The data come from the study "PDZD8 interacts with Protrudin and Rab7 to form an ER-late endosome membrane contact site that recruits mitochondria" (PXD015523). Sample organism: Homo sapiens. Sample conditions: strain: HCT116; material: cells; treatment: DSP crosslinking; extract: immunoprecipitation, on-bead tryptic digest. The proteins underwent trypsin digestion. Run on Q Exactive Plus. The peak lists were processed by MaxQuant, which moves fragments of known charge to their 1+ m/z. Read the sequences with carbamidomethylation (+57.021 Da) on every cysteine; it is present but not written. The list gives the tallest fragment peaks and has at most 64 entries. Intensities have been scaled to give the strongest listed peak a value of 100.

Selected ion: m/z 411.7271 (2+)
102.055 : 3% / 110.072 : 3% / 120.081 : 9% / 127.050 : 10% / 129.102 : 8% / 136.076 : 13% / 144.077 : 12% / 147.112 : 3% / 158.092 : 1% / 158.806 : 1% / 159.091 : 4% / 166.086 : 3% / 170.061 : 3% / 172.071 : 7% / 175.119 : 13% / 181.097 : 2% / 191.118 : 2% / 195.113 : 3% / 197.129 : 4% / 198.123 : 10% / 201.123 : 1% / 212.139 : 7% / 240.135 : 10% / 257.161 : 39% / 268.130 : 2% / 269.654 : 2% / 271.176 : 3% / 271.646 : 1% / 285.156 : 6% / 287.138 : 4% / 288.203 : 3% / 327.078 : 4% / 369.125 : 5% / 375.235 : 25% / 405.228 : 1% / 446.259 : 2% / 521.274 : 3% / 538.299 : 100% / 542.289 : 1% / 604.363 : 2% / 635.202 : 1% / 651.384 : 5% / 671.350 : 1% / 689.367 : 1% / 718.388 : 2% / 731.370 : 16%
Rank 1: GNIYISR
Assignment confidence: highly likely
Chemical formula: C36H59N11O11
Calculated monoisotopic mass: 821.4396 Da
Error: +0.1 ppm
Bond coverage: 4 of 6
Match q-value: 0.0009
Species: Homo sapiens
Observed mass: 821.440 Da
Order not fixed by the main ion series: G1-N2, I5-S6
Fragment matches: 136.076 is immonium Y, 144.077 is a2, 158.092 is y1-NH3, 172.071 is b2, 175.119 is y1, 201.123 is internal IS, 257.161 is a3, 268.130 is b3-NH3, 269.654 is y4(2+), 285.156 is b3, 375.235 is y3, 521.274 is y4-NH3, 538.299 is y4, 651.384 is y5